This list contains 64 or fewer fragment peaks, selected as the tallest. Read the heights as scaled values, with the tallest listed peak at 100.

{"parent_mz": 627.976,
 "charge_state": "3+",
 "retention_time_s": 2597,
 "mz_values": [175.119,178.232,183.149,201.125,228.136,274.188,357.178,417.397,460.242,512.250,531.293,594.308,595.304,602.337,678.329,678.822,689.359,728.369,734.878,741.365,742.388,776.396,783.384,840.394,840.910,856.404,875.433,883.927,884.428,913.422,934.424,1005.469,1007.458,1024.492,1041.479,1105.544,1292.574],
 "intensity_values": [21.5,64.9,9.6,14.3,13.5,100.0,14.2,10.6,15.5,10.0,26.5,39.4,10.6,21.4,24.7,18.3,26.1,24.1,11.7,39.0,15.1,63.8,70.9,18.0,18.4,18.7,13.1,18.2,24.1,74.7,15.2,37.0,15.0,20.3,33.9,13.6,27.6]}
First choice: INELSGNIQGDFGQSFR
Probability correct: 99%
Mods: none
Molecular formula: C81H124N24O28
Monoisotopic mass: 1880.9017 Da
Share of listed intensity explained: 28%
Bonds covered: 9 of 16
Observed mass: 1880.906 Da
Residues the ladder does not order: I1-N2, L4-N7, G13-F16
Assigned peaks: 175.119 y1; 228.136 b2; 357.178 b3; 594.308 y5; 728.369 b7; 741.365 y6; 856.404 y7; 913.422 y8; 1041.479 y9

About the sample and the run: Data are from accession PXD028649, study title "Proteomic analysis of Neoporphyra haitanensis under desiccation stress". The sample under study is from Pyropia haitanensis. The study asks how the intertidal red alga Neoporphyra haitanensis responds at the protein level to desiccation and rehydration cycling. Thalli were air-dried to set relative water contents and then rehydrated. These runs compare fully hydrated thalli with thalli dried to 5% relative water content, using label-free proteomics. Recorded for this sample: material: thalli; treatment: hydrated (control). Protease: trypsin. The peptide ions were fragmented by HCD; the mass spectrometer was Orbitrap Fusion Lumos.